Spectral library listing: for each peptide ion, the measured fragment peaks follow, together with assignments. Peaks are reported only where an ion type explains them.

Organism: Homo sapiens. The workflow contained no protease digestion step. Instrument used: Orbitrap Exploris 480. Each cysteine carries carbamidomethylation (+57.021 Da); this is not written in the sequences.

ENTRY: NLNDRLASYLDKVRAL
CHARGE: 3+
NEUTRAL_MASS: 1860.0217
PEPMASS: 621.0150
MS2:
136.0759 0.71 (imm(Y))
200.1396 0.68 (a(2))
228.1346 0.21 (b(2))
293.7057 0.18 (y(5)++)
351.2206 0.17 (y(6)++)
407.7622 0.26 (y(7)++)
458.3091 0.37 (y(4))
489.2943 0.11 (y(8)++)
532.8110 0.12 (y(9)++)
583.0047 0.13 (y(15)+++)
586.4056 0.30 (y(5))
615.0182 0.13 (precursor-H2O+++)
615.3419 0.74 (precursor-NH3+++)
701.4327 1.00 (y(6))
760.4385 0.12 (y(13)++)
797.4297 0.14 (b(7))
808.9446 0.17 (y(14)-NH3++)
814.5220 0.38 (y(7))
817.4562 0.97 (y(14)++)
873.9946 0.16 (y(15)++)
884.4622 0.41 (b(8))
1047.5239 0.41 (b(9))
1275.6443 0.12 (b(11))
Match probability: 99%